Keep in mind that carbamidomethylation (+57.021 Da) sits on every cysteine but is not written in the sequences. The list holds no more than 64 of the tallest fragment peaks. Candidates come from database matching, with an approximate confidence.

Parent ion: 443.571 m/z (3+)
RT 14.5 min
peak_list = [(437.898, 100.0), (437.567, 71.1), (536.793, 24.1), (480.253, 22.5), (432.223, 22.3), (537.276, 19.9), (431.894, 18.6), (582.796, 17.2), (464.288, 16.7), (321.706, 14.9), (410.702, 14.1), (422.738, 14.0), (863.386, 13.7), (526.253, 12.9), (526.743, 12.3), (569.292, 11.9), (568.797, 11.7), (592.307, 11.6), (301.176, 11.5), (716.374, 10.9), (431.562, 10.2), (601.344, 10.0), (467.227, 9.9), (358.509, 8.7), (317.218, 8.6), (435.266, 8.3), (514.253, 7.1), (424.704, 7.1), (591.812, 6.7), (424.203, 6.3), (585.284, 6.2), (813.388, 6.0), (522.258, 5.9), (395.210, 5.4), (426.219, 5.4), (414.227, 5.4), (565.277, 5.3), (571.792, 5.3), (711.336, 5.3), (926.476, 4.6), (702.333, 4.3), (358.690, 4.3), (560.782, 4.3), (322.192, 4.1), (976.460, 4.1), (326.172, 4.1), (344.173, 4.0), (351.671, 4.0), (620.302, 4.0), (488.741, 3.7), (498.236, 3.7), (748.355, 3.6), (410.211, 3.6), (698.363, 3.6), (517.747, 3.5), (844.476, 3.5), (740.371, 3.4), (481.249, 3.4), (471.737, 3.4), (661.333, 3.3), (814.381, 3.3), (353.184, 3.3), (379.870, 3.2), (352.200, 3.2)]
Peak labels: 317.22 -> y3 +GIK; 464.29 -> y4 +F; 601.34 -> y5 +H; 301.18 -> y5++; 716.37 -> y6 +D; 358.69 -> y6++; 844.48 -> y7 +K; 422.74 -> y7++; 480.25 -> y8++ +D; 536.79 -> y9++ +L; 698.36 -> y6-H2O; 414.23 -> y7-NH3++; 471.74 -> y8-NH3++; 591.81 -> y10-H2O++; 592.31 -> y10-NH3++; 352.20 -> b3-H2O; 353.18 -> b3-NH3; 467.23 -> b4-H2O; 711.34 -> b6-NH3; 424.20 -> b7-H2O++; 424.70 -> b7-NH3++; 498.24 -> b8-NH3++; 526.25 -> b9-H2O++; 526.74 -> b9-NH3++; 582.80 -> b10-H2O++; 437.57 -> precursor-H2O+++; 437.90 -> precursor-NH3+++
Likeliest peptide: QQLDKDHFGIK
ID confidence: 99%
Molecular formula: C59H93N17O18
Monoisotopic mass: 1327.6884 Da
Explained intensity: 60%
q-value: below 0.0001
Neutral mass: 1327.691 Da
Stretches of unproven order: G9-K11

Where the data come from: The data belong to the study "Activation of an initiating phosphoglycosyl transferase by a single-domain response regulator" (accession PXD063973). Sampled organism(s): Myxococcus xanthus DK 1622. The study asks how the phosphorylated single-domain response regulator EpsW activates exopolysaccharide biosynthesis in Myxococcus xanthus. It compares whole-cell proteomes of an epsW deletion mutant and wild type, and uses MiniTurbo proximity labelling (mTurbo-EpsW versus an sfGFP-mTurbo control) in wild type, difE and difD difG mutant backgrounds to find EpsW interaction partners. Conditions of this sample: strain: DK1622 background; material: cells. The digesting enzyme was trypsin. Note that the data were acquired on Orbitrap Exploris 480 with HCD fragmentation.